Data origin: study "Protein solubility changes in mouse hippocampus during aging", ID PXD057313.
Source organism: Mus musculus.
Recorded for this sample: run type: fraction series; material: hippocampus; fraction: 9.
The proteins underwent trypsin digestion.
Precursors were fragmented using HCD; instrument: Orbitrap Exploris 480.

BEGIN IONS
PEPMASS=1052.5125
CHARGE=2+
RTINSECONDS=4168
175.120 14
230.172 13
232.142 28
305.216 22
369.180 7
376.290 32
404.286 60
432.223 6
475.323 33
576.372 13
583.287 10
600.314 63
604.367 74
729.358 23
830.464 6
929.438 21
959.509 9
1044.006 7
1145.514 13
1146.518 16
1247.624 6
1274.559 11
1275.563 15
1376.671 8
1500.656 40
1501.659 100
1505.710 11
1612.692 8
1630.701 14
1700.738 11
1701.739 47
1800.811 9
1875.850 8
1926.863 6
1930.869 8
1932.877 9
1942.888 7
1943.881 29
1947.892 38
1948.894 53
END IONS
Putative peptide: [TMTpro]-VAEPEESEAEEPAAEGR [99%]
Mods: a TMTpro tag on the N-terminus | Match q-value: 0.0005 | Taxon: Mus musculus | Order not shown by the fragments: P4-E5, S7-E8, A9-E10, P12-A13, A14-E15
Interpreted peaks: 175.120 (y1); 232.142 (y2); 432.223 (y4); 600.314 (y6); 729.358 (y7); 929.438 (y9); 1145.514 (y11); 1274.559 (y12); 1500.656 (y14); 1700.738 (y16); 404.286 (b1); 475.323 (b2); 604.367 (b3); 830.464 (b5); 959.509 (b6); 583.287 (y6-NH3); 376.290 (a1); 576.372 (a3); 1044.006 (precursor-NH3++); 369.180 (EPAA internal); 305.216 (intact tag); 1146.518 (y11 M+1); 1275.563 (y12 M+1)